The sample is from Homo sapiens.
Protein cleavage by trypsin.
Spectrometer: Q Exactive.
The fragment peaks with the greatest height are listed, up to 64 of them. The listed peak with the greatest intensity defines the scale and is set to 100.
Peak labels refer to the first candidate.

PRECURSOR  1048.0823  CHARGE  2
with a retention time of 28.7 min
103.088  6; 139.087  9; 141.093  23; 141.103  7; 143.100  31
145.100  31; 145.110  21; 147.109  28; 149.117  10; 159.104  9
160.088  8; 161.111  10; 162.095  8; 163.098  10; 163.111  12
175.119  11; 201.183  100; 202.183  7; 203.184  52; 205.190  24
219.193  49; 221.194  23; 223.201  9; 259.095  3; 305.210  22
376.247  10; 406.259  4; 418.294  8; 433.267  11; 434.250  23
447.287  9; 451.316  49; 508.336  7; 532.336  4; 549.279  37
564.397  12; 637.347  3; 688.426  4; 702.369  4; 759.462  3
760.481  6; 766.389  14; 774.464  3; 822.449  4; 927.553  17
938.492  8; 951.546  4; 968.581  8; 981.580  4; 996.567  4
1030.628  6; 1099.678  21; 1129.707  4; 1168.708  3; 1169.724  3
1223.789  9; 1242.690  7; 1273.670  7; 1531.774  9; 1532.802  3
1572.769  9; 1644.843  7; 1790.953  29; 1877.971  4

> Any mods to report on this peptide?
Yes; an iTRAQ 8-plex tag on the N-terminus, an iTRAQ 8-plex tag on K3 and an iTRAQ 8-plex tag on K9.

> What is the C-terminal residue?
Lysine [K].

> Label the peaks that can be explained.
451.316,y1 +K[iTRAQ8plex]
564.397,y2 +I
951.546,y5 +EEE
434.250,b1 +[iTRAQ8plex]-E
549.279,b2 +D
981.580,b3 +K[iTRAQ8plex]
1273.670,b5 +YE
637.347,b5^2
1531.774,b7 +EE
766.389,b7^2
1644.843,b8 +I
822.449,y8-H2O^2
406.259,a1
305.210,cleaved tag

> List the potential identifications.
[iTRAQ8plex]-EDK[iTRAQ8plex]YEEEIK[iTRAQ8plex] (prob. 0.99)

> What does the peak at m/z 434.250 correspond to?
The m/z 434.250 peak is b1, meaning the first residue (E), charge 1+.